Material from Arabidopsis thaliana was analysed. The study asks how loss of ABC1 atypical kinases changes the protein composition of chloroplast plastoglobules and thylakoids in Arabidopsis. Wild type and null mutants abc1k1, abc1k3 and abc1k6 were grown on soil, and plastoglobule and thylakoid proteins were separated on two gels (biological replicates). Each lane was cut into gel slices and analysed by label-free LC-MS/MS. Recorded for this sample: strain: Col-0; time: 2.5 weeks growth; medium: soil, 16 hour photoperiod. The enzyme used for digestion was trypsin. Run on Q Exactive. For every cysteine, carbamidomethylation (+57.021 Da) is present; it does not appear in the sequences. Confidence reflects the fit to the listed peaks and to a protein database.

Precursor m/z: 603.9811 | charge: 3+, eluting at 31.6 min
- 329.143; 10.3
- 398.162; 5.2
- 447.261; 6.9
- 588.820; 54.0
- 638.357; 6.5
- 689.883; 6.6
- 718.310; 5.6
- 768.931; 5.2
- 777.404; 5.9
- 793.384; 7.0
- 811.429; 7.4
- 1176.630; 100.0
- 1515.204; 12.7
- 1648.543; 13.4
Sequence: TSSSATVPSLDKNDFLK (tentative)
Observed mass: 1808.921 Da
Assigned peaks:
1176.630,y(10)
588.820,y(10)^2
638.357,y(11)^2
811.429,y(15)^2